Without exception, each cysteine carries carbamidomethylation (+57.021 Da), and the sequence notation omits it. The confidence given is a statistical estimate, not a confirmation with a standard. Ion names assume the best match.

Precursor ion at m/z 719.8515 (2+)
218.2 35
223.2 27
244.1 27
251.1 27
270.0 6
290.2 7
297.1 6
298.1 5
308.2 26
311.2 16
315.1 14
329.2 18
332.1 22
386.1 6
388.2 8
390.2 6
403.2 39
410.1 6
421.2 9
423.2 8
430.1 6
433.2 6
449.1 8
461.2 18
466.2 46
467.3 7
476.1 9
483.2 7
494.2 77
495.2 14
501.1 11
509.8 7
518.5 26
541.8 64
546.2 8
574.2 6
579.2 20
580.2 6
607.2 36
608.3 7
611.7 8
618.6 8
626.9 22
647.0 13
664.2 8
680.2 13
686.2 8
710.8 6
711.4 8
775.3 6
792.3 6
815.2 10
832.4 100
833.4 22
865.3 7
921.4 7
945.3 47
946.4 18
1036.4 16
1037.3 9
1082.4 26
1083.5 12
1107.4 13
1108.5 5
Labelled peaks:
| m/z | ion |
|---|---|
| 218.2 | y2 |
| 332.1 | y3 |
| 403.2 | y4 |
| 832.4 | y8 |
| 945.3 | y9 |
| 1082.4 | y10 |
| 541.8 | y10²⁺ |
| 626.9 | y12²⁺ |
| 244.1 | b3 |
| 494.2 | b5 |
| 607.2 | b6 |
| 664.2 | b7 |
| 792.3 | b8 |
| 921.4 | b9 |
| 461.2 | b9²⁺ |
| 1036.4 | b10 |
| 1107.4 | b11 |
| 315.1 | y3-NH3 |
| 386.1 | y4-NH3 |
| 501.1 | y5-NH3 |
| 815.2 | y8-NH3 |
| 476.1 | b5-H2O |
| 329.2 | a4 |
| 466.2 | a5 |
| 579.2 | a6 |
| 710.8 | precursor-H2O²⁺ |
| 495.2 | b5 iso1 |
| 608.3 | b6 iso1 |
| 833.4 | y8 iso1 |
| 946.4 | y9 iso1 |
| 1037.3 | b10 iso1 |
| 1083.5 | y10 iso1 |
| 1108.5 | b11 iso1 |
Best hit: ADGIHIGQEDANAK (confidence 99%)
PTMs: none
Calculated mass: 1437.6848 Da
Error: +2.5 ppm
Cleavages seen: 11 of 13
From protein: Thiamine-phosphate synthase (thiE, P39594)
Organism: Bacillus subtilis
Order not fixed by the main ion series: A1-D2, A13-K14

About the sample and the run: Biological source: Bacillus subtilis subsp. subtilis NCIB 3610 = ATCC 6051 = DSM 10. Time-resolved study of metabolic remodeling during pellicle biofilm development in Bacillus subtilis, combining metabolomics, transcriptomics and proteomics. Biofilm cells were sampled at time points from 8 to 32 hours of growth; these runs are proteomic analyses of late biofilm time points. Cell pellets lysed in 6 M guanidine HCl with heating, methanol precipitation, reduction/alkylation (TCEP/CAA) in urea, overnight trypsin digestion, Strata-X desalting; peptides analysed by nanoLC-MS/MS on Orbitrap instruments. Enzymatic digestion was performed using trypsin. For these spectra the fragmentation method was HCD. Fragment masses are of low resolution, good to about 0.5 m/z.